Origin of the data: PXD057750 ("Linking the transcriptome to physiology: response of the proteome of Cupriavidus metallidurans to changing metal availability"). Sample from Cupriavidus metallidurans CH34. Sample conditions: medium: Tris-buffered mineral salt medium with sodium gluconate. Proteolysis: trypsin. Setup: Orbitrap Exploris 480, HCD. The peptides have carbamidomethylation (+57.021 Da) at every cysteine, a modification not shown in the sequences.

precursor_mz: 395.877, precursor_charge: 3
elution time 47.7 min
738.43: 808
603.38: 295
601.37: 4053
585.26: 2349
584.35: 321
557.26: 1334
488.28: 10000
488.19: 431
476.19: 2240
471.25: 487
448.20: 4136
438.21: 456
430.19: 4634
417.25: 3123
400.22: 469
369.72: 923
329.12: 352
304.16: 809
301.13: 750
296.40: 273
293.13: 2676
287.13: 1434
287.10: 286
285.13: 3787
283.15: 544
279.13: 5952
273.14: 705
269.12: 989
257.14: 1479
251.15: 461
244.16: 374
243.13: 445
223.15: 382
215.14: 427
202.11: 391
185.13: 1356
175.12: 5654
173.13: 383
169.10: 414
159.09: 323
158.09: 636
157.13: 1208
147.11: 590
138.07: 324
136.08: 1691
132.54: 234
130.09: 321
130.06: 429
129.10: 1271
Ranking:
- HFYHLALER - 99%
Modified residues: none | Molecular formula: C56H80N16O13 | Backbone bonds with an ion: 7 of 8 | Taxon: Cupriavidus metallidurans | Order not fixed by the main ion series: H1-F2
Ion assignments: 488.28 is y4, 175.12 is y1, 430.19 is b3-H2O, 448.20 is b3, 601.37 is y5, 285.13 is b2, 417.25 is y3, 293.13 is b4^2+, 585.26 is b4, 136.08 is imm(Y), 257.14 is a2, 287.13 is y2-NH3, 185.13 is int(LA), 557.26 is a4, 157.13 is int(LA-CO), 369.72 is y6^2+, 304.16 is y2, 738.43 is y6, 301.13 is int(YH), 273.14 is int(YH-CO), 158.09 is y1-NH3, 471.25 is y4-NH3, 400.22 is y3-NH3, 251.15 is int(HL), 243.13 is int(LE), 215.14 is int(LE-CO), 223.15 is int(HL-CO)